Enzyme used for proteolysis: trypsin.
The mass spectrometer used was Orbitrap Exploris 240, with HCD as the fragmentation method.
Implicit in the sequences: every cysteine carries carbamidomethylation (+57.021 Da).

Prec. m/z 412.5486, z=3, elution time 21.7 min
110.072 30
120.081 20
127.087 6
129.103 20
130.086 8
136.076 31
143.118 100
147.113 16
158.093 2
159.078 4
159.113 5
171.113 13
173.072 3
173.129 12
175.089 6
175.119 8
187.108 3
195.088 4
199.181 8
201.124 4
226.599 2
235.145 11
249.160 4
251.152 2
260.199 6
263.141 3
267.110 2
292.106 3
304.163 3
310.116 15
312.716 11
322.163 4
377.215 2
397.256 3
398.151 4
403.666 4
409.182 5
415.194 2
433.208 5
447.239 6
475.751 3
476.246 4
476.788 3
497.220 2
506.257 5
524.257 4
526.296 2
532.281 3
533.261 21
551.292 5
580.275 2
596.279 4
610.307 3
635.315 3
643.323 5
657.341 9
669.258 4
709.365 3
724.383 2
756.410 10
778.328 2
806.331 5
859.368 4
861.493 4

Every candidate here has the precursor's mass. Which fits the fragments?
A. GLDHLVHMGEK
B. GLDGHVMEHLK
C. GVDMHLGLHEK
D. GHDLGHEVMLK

B, that is, GLDGHVMEHLK. A count of matched b and y ions gives 4 for A, 10 for B, 2 for C and 5 for D.

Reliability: 99%
Interpreted peaks: 110.072 imm H, 129.103 y1-H2O, 130.086 y1-NH3, 143.118 a2, 147.113 y1, 171.113 b2, 195.088 int GH, 251.152 int HL, 260.199 y2, 267.110 int EH, 310.116 int DGH, 397.256 y3, 398.151 int MEH, 409.182 int DGHV, 447.239 y7++, 475.751 y8++, 497.220 int HVME, 524.257 y9-H2O++, 526.296 y4, 533.261 y9++, 657.341 y5, 756.410 y6